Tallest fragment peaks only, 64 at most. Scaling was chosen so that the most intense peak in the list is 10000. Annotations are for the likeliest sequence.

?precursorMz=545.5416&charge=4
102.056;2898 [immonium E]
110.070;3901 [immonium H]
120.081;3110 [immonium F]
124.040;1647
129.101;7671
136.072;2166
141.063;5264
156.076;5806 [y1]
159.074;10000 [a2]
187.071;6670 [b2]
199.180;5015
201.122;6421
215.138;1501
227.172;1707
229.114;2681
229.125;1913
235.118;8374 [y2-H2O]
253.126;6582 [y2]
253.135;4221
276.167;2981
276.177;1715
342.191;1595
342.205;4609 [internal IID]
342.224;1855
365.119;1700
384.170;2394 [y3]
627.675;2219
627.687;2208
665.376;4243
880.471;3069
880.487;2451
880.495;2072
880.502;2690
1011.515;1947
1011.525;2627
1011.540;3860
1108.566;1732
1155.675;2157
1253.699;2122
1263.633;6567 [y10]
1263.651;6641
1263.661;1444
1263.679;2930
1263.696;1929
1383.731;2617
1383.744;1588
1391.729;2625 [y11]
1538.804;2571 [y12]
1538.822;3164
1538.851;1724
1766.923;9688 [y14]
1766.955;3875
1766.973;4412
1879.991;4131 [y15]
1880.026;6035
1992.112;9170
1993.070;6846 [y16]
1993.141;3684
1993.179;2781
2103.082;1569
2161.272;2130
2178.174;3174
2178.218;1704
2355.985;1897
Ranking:
1) GEIIDIFKPVRKHFDMPH	near certain
PTMs: none | Chemical formula: C101H155N27O25S | Calculated monoisotopic mass: 2178.1408 Da | Intensity explained: 37% | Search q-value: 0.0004 | Residues whose order the peaks leave open: G1-E2, D5-I6, P9-D15

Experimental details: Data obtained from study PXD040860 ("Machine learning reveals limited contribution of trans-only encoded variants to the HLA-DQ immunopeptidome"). Sample: Homo sapiens. HLA-DQ-bound peptides were purified with an HLA-DQ-specific antibody from 16 HLA-homozygous B lymphoblastoid cell lines covering 14 frequent HLA-DQ molecules. The data were used to train and evaluate a peptide presentation predictor and to test whether trans-only HLA-DQ alpha/beta variants contribute to the HLA-DQ immunopeptidome. Each cell line's eluate was fractionated by reversed-phase HPLC, and each fraction was run separately. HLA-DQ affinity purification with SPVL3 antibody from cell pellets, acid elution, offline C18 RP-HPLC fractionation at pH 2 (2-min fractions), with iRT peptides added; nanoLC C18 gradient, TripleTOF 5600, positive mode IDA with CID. Enzyme: none (no digestion step). The instrument used was TripleTOF 5600.